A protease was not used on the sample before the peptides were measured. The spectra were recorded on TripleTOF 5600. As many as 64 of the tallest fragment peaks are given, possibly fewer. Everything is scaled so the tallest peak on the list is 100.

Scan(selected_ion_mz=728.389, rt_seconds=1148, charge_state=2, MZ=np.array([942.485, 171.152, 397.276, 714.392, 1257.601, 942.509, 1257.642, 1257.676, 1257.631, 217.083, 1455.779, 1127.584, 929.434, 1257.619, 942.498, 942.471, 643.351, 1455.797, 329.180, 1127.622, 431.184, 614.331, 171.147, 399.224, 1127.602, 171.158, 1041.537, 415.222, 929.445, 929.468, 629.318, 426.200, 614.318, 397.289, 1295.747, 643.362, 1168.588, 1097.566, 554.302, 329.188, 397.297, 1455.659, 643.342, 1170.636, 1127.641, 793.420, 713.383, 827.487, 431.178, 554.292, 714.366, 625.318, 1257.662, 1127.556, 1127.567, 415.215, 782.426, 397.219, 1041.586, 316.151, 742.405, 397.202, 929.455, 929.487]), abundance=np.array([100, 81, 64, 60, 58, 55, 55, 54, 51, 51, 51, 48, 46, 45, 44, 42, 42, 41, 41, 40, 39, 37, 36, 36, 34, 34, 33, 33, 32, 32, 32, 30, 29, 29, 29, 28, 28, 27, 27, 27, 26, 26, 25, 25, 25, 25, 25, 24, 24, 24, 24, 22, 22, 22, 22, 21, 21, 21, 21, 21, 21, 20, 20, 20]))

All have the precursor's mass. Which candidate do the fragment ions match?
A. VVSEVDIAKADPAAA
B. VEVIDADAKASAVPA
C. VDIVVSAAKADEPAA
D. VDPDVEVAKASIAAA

A fits best. Match counts for b and y ions: 12 for A, 5 for B, 0 for C and 0 for D.

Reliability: 99%
Fragment matches:
- a2, 171.147
- int(VSE), 316.151
- y4, 329.180
- b4-H2O, 397.202
- int(VDIA), 399.224
- b4, 415.222
- y5-H2O, 426.200
- int(SEVD), 431.178
- y7-H2O, 625.318
- b6, 629.318
- y7, 643.342
- y8, 714.366
- b7, 742.405
- y9, 827.487
- y10, 942.485
- y11, 1041.537
- b11, 1127.602
- y12, 1170.636
- y13, 1257.631
- prec, 1455.779